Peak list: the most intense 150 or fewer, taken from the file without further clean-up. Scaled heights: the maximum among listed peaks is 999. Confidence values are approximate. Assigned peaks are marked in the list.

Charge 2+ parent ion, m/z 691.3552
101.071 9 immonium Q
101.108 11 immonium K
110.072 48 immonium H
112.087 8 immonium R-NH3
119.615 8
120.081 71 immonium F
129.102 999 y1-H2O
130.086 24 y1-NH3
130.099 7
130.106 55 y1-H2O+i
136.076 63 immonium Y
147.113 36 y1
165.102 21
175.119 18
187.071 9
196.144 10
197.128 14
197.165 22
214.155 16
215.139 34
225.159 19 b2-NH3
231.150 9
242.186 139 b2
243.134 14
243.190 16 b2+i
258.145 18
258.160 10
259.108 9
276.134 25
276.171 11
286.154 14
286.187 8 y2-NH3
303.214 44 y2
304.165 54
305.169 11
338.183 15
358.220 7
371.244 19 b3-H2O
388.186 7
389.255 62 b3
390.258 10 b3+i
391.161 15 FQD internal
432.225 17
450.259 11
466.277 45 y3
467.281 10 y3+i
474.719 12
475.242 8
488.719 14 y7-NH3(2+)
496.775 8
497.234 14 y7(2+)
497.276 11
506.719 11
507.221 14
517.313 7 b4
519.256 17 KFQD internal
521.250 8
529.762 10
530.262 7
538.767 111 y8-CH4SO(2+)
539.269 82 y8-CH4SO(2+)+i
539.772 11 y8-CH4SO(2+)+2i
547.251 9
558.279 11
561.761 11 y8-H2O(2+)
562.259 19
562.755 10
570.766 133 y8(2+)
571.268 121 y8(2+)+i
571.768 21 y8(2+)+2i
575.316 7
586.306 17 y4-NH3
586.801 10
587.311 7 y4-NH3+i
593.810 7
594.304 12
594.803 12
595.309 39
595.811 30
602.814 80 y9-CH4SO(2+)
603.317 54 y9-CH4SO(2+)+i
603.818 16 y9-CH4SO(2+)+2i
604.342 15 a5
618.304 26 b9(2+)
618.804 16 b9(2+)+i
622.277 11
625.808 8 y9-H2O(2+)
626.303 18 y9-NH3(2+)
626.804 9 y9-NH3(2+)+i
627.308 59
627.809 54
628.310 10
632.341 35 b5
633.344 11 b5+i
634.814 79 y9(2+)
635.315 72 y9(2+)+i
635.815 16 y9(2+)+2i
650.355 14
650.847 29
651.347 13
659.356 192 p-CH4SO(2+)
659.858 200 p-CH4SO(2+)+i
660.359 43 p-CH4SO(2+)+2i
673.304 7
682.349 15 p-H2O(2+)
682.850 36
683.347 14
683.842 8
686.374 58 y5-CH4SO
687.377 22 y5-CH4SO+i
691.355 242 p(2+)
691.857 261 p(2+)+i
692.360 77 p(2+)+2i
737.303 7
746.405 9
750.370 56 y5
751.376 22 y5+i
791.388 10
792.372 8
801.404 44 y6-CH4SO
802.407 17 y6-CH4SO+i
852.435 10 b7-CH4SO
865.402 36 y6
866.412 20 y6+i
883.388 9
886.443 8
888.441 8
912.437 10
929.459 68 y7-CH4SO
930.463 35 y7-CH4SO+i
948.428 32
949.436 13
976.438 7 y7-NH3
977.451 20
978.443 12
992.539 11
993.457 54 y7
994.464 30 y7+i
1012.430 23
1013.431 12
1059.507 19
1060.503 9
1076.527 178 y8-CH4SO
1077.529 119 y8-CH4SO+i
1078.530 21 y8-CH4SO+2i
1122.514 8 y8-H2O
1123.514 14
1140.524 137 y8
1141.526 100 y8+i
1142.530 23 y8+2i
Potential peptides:
- IKFQDM[+15.9949]HYRK | confident
Calculated mass: 1380.6972 Da; Error: -1.0 ppm; Share of listed intensity explained: 81%; Protein's organism: Acetivibrio thermocellus; Precursor neutral mass: 1380.696 Da

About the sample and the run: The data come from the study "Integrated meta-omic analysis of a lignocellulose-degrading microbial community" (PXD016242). Experimental condition: organism: SEM1b microbial consortium (Ruminiclostridium thermocellum, Coprothermobacter proteolyticus, Methanothermobacter thermautotrophicus and others); material: cells from culture; medium: spruce cellulose medium; time: 23 h. Peptides were produced with trypsin as the protease. The peptide ions were fragmented by HCD; the mass spectrometer was Q Exactive.